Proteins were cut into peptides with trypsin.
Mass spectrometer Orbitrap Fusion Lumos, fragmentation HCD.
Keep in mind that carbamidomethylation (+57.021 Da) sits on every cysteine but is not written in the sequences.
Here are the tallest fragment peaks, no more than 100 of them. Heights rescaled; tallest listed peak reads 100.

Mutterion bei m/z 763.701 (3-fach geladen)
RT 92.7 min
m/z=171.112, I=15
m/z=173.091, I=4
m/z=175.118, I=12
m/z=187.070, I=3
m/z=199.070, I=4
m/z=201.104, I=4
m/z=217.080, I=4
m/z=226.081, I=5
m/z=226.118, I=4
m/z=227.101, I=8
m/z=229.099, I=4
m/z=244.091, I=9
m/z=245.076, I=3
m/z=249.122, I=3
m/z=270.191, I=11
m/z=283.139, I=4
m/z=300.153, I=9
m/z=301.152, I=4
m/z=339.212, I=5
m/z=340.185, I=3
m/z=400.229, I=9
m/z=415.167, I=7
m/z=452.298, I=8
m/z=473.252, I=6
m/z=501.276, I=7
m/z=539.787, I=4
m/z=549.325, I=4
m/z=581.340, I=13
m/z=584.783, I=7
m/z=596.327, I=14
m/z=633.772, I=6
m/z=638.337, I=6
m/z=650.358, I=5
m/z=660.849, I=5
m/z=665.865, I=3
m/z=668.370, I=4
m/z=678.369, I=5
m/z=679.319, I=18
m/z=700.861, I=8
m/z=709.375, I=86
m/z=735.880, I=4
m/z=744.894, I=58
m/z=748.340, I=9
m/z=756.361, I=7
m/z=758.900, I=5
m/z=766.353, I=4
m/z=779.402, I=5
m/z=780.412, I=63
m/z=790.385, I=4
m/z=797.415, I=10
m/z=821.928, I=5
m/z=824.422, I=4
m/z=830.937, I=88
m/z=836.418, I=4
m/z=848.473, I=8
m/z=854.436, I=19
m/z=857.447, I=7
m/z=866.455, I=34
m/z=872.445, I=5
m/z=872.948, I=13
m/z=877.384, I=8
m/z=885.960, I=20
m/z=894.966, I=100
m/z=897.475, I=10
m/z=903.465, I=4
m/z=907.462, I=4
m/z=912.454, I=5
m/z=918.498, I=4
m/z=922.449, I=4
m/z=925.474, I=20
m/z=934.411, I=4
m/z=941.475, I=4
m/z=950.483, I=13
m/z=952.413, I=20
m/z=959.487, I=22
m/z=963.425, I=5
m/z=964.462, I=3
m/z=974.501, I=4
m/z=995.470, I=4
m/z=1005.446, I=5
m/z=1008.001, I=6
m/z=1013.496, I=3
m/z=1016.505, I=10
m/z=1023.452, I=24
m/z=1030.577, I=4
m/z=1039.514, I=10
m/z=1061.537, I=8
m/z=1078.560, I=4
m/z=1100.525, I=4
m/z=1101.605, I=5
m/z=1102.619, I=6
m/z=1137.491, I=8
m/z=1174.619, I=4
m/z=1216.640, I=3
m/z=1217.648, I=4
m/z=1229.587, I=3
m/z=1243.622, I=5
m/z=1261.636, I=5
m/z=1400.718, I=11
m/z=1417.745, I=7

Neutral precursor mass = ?
2288.081 Da, i.e. (m/z − 1.00728) × 3.

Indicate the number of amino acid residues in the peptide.
22 residues in total.

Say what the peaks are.
175.118 (y1), 549.325 (y4), 678.369 (y5), 1078.560 (y9), 539.787 (y9++), 596.327 (y10++), 660.849 (y11++), 1417.745 (y12), 709.375 (y12++), 744.894 (y13++), 780.412 (y14++), 830.937 (y15++), 866.455 (y16++), 894.966 (y17++), 959.487 (y18++), 1016.505 (y19++), 187.070 (b2), 790.385 (y6-NH3), 903.465 (y7-NH3), 974.501 (y8-NH3), 1061.537 (y9-NH3), 1174.619 (y10-NH3), 1400.718 (y12-NH3), 700.861 (y12-NH3++), 821.928 (y15-H2O++), 857.447 (y16-H2O++), 885.960 (y17-H2O++), 950.483 (y18-H2O++), 1008.001 (y19-NH3++), 173.091 (int AT), 226.081 (int NE-H2O), 227.101 (int PE), 244.091 (int NE), 301.152 (int GATA), 340.185 (int PEL)

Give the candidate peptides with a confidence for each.
1. EGANEGATAAPELSALEEAFRR (fairly high, 90%)

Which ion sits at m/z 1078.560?
The ion observed at m/z 1078.560 is y9. It represents the last 9 residues (SALEEAFRR), charge 1+.

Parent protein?
Tubulin polymerization-promoting protein (Tppp, Q7TQD2), residues 35 to 56.

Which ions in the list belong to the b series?
b2.

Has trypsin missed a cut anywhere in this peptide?
The enzyme failed to cut after R21, giving a count of 1.